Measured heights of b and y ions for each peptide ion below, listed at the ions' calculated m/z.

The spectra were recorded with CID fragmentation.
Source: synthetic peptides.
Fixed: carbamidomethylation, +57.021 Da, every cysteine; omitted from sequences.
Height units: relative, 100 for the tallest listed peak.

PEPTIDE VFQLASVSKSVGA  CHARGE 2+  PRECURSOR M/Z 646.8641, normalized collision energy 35
  [246.145,8%] y3
  [247.144,3%] b2
  [333.177,8%] y4
  [375.203,18%] b3
  [459.766,18%] y10^2+
  [461.272,46%] y5
  [480.779,13%] b9^2+
  [488.287,15%] b4
  [523.796,38%] y11^2+
  [548.304,74%] y6
  [559.324,69%] b5
  [573.830,92%] b11^2+
  [597.330,8%] y12^2+
  [602.340,100%] b12^2+
  [734.404,59%] y8
  [745.424,23%] b7
  [805.441,36%] y9
  [832.456,33%] b8
  [918.525,18%] y10
  [960.551,21%] b9
  [1046.584,8%] y11
  [1047.583,74%] b10
  [1146.652,56%] b11

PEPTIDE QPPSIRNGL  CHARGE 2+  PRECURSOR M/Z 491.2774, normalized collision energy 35
  [189.123,4%] y2
  [303.166,5%] y3
  [330.195,1%] y6^2+
  [378.722,92%] y7^2+
  [397.219,3%] b7^2+
  [410.203,2%] b4
  [425.730,9%] b8^2+
  [427.248,5%] y8^2+
  [459.267,100%] y4
  [572.352,11%] y5
  [659.383,4%] y6
  [756.436,14%] y7
  [850.453,2%] b8
  [853.489,37%] y8

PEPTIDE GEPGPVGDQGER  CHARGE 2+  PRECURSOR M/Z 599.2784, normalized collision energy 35
  [489.242,1%] y4
  [506.246,100%] y10^2+
  [661.290,2%] y6
  [857.411,1%] y8
  [1011.485,2%] y10

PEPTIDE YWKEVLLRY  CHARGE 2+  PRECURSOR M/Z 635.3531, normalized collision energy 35
  [182.081,2%] y1
  [282.679,2%] y4^2+
  [332.213,2%] y5^2+
  [338.182,9%] y2
  [350.150,28%] b2
  [451.266,15%] y3
  [460.782,35%] y7^2+
  [466.766,3%] b7^2+
  [478.245,6%] b3
  [544.816,100%] b8^2+
  [553.821,22%] y8^2+
  [564.350,24%] y4
  [607.287,52%] b4
  [663.419,34%] y5
  [706.356,6%] b5
  [792.461,61%] y6
  [819.440,4%] b6
  [920.556,47%] y7
  [932.524,6%] b7
  [1088.625,6%] b8

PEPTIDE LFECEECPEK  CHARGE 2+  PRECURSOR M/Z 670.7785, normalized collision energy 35
  [261.160,24%] b2
  [276.155,1%] y2
  [373.208,47%] y3
  [390.202,12%] b3
  [476.181,2%] y7^2+
  [533.239,47%] y4
  [540.702,29%] y8^2+
  [550.233,8%] b4
  [614.236,36%] y9^2+
  [662.281,32%] y5
  [679.276,3%] b5
  [791.324,29%] y6
  [808.318,17%] b6
  [951.355,68%] y7
  [968.349,31%] b7
  [1065.402,1%] b8
  [1080.397,100%] y8
  [1194.444,14%] b9
  [1227.466,4%] y9

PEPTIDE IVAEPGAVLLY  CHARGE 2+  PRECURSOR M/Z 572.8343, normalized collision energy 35
  [182.081,24%] y1
  [213.160,6%] b2
  [284.197,6%] b3
  [295.165,24%] y2
  [408.249,19%] y3
  [413.239,56%] b4
  [507.318,43%] y4
  [510.292,2%] b5
  [635.376,2%] y6
  [638.351,59%] b7
  [732.429,100%] y7
  [737.419,37%] b8
  [850.503,70%] b9
  [861.472,3%] y8
  [932.509,3%] y9
  [963.587,73%] b10